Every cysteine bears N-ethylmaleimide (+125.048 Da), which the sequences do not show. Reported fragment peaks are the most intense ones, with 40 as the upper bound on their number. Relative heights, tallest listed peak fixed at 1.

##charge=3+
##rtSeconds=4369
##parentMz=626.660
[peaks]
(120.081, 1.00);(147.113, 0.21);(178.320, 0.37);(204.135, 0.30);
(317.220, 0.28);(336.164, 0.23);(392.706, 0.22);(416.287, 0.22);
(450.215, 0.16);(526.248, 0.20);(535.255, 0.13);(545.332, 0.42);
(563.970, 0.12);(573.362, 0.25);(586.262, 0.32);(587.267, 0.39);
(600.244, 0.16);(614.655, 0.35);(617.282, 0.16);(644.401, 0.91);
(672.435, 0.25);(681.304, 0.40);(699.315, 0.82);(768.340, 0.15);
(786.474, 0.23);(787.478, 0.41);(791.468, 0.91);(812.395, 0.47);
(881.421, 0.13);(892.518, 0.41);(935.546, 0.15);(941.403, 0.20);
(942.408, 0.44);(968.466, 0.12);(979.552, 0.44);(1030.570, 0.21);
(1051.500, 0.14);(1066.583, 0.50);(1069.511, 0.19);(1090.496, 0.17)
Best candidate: LM[+15.9949]HDSVLSSTFVEVIGK (confidence 99%)
Elemental formula: C83H136N20O27S
Monoisotopic mass: 1876.9605 Da
Matched intensity: 61%
Cleavages seen: 12 of 16
Species: Rhodotorula toruloides
Observed mass: 1876.958 Da
Order not shown by the fragments: L1-S5
Annotated peaks:
- 120.08: Imm-F
- 147.11: y_1
- 204.14: y_2
- 317.22: y_3
- 416.29: y_4
- 450.22: b_8^2
- 535.26: b_10-H2O^2
- 545.33: y_5
- 600.24: b_5
- 644.40: y_6
- 681.30: b_6-H2O
- 699.32: b_6
- 791.47: y_7
- 812.40: b_7
- 881.42: b_8-H2O
- 892.52: y_8
- 979.55: y_9
- 1066.58: y_10
- 1069.51: b_10-H2O
Looks chimeric with: TFHEAPEEFNVEALIK/3 at m/z 625.32, with y_5 573.36, b_5 586.26, y_6 672.44, y_7 786.47, b_8 941.40

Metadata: Species listed for the study: Yarrowia lipolytica and Rhodotorula toruloides. Conditions of this sample: strain: IFO0880; material: cells; method: label-free data-dependent acquisition, Orbitrap Fusion Lumos. Proteins were cut into peptides with trypsin. Peptide fragmentation: HCD.